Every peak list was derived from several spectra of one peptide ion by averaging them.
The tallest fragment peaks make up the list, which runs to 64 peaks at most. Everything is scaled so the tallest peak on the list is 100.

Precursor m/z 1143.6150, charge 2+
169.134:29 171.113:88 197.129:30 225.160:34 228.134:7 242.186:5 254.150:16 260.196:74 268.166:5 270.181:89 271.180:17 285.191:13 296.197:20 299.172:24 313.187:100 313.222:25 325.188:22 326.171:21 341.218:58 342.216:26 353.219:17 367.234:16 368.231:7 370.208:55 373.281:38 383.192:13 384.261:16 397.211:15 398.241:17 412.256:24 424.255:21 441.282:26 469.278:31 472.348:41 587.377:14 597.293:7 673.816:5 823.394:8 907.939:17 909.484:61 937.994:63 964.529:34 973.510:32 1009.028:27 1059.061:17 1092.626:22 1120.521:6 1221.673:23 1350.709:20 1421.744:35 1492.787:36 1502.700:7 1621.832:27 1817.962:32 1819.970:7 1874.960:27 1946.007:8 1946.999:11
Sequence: VAVAAGPVEAAEEKTEFDVILK
Probability: 99%
Matched intensity: 83%
Taxon: Escherichia coli
Fragment assignments: y2 (260.20); y3 (373.28); y4 (472.35); y5 (587.38); y8 (964.53); y9 (1092.63); y10 (1221.67); y11 (1350.71); y12 (1421.74); y13 (1492.79); y14 (1621.83); y16 (1817.96); y16++ (909.48); y17 (1874.96); y17++ (937.99); y18 (1946.01); y18++ (973.51); y19++ (1009.03); b2 (171.11); b3 (270.18); b4 (341.22); b5 (412.26); b6 (469.28); b18++ (907.94); a3 (242.19); a4 (313.22); a5 (384.26); a6 (441.28); int(PV-CO) (169.13); int(PV) (197.13); int(GPV) (254.15); int(VAAG) (299.17); int(AVAA) (313.19); int(AGPV) (325.19); int(PVE) (326.17); int(GPVE) (383.19); int(PVEA) (397.21); int(PVEAAE) (597.29); b3 isotope (271.18); b4 isotope (342.22); y18 isotope (1947.00)

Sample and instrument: The specimen is from Escherichia coli. The data were collected using HCD fragmentation.